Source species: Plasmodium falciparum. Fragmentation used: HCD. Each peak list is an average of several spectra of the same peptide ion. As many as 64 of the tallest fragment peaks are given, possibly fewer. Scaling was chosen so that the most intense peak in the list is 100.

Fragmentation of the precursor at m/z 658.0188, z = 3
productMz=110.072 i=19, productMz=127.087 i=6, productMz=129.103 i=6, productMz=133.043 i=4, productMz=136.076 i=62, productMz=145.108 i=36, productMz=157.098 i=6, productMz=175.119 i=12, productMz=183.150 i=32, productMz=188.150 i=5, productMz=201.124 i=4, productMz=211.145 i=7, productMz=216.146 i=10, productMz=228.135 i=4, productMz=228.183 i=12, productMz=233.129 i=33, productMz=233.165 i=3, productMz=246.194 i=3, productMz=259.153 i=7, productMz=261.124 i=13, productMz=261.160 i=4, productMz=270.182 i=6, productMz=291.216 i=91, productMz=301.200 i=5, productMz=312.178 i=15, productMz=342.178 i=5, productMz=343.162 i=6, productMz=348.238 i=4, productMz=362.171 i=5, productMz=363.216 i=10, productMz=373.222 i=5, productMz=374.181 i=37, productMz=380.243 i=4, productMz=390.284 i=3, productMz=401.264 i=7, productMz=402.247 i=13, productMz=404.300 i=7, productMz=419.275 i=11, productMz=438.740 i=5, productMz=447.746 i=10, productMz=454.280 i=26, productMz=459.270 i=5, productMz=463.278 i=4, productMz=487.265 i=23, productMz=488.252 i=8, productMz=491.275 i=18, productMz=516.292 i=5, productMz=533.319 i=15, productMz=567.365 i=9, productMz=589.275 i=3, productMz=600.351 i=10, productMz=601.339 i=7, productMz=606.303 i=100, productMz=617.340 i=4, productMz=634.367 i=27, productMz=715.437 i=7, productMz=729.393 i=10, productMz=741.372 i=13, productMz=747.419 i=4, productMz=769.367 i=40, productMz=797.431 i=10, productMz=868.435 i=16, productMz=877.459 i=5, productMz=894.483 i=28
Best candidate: [iTRAQ4plex]-AFQDYVPIPYTNQK[iTRAQ4plex]
Estimated confidence: 99%
Modifications: an iTRAQ 4-plex tag on the N-terminus and an iTRAQ 4-plex tag on K14 | Formula: C87[13C]6H138N20[15N]2O25 | Monoisotopic mass: 1971.0345 Da | Backbone bonds with an ion: 12 of 13 | Residues whose order the peaks leave open: P7-I8
Marked peaks:
productMz=110.072 i=19 assignment=?, productMz=127.087 i=6 assignment=?, productMz=129.103 i=6 assignment=?, productMz=133.043 i=4 assignment=?, productMz=136.076 i=62 assignment=immonium Y, productMz=145.108 i=36 assignment=tag ion, productMz=157.098 i=6 assignment=?, productMz=175.119 i=12 assignment=?, productMz=183.150 i=32 assignment=int. PI-CO, productMz=188.150 i=5 assignment=a1, productMz=201.124 i=4 assignment=?, productMz=211.145 i=7 assignment=int. PI, productMz=216.146 i=10 assignment=b1, productMz=228.135 i=4 assignment=?, productMz=228.183 i=12 assignment=?, productMz=233.129 i=33 assignment=int. PY-CO, productMz=233.165 i=3 assignment=?, productMz=246.194 i=3 assignment=?, productMz=259.153 i=7 assignment=?, productMz=261.124 i=13 assignment=int. PY, productMz=261.160 i=4 assignment=?, productMz=270.182 i=6 assignment=?, productMz=291.216 i=91 assignment=y1, productMz=301.200 i=5 assignment=?, productMz=312.178 i=15 assignment=?, productMz=342.178 i=5 assignment=?, productMz=343.162 i=6 assignment=?, productMz=348.238 i=4 assignment=?, productMz=362.171 i=5 assignment=int. PYT, productMz=363.216 i=10 assignment=b2, productMz=373.222 i=5 assignment=?, productMz=374.181 i=37 assignment=?, productMz=380.243 i=4 assignment=?, productMz=390.284 i=3 assignment=?, productMz=401.264 i=7 assignment=y2-H2O, productMz=402.247 i=13 assignment=y2-NH3, productMz=404.300 i=7 assignment=?, productMz=419.275 i=11 assignment=y2, productMz=438.740 i=5 assignment=y6-H2O++, productMz=447.746 i=10 assignment=y6++, productMz=454.280 i=26 assignment=?, productMz=459.270 i=5 assignment=?, productMz=463.278 i=4 assignment=a3, productMz=487.265 i=23 assignment=?, productMz=488.252 i=8 assignment=?, productMz=491.275 i=18 assignment=b3, productMz=516.292 i=5 assignment=y3-NH3, productMz=533.319 i=15 assignment=y3, productMz=567.365 i=9 assignment=?, productMz=589.275 i=3 assignment=b4-NH3, productMz=600.351 i=10 assignment=?, productMz=601.339 i=7 assignment=?, productMz=606.303 i=100 assignment=b4, productMz=617.340 i=4 assignment=y4-NH3, productMz=634.367 i=27 assignment=y4, productMz=715.437 i=7 assignment=?, productMz=729.393 i=10 assignment=?, productMz=741.372 i=13 assignment=a5, productMz=747.419 i=4 assignment=?, productMz=769.367 i=40 assignment=b5, productMz=797.431 i=10 assignment=y5, productMz=868.435 i=16 assignment=b6, productMz=877.459 i=5 assignment=y6-NH3, productMz=894.483 i=28 assignment=y6